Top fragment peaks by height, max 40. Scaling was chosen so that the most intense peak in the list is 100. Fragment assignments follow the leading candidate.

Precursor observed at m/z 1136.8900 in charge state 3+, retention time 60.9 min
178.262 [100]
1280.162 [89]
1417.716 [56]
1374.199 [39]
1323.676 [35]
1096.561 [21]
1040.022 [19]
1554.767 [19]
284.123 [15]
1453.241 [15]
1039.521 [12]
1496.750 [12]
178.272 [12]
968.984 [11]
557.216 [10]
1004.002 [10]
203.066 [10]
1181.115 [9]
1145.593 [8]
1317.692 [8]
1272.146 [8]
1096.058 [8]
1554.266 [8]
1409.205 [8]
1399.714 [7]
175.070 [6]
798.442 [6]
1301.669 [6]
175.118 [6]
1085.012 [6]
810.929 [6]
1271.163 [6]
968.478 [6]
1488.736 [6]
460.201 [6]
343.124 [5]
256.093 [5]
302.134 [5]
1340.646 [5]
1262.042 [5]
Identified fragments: 175.12 -> y1+ +R, 798.44 -> y8+, 810.93 -> y19++, 968.48 -> y22++ +GEE, 1004.00 -> y23++ +A, 1039.52 -> y24++ +A, 1096.06 -> y25++ +L, 1145.59 -> y26++ +V, 1181.12 -> y27++ +A, 1280.16 -> y29++ +PT, 1323.68 -> y30++ +S, 1374.20 -> y31++ +T, 1417.72 -> y32++ +S, 1453.24 -> y33++ +A, 1496.75 -> y34++ +S, 1554.27 -> y35++ +D, 203.07 -> b2+ +DS, 302.13 -> b3+ +V, 1271.16 -> y29-H2O++, 1409.21 -> y32-NH3++, 284.12 -> b3-H2O+, 557.22 -> b6-H2O+, 175.07 -> a2+, 968.98 -> y22++ 13C, 1040.02 -> y24++ 13C, 1554.77 -> y35++ 13C
Best match: DSVDSASTSPTAVLAAGEEVGAGGGPGGGRPGTGTPLR - 0.90
Chemical formula: C140H230N44O55; Precursor mass error: -2.1 ppm; Matched intensity: 68%; Bonds covered: 17 of 37; Precursor neutral mass: 3407.648 Da; Stretches of unproven order: D1-S2, P10-T11, G17-E19, V20-R30, P31-L37

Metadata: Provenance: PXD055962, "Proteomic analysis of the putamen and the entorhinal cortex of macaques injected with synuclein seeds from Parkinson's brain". Sample details: organism: Papio (baboon). Digest: trypsin. The fragmentation method was HCD, and the measurements were made on Orbitrap Fusion Lumos.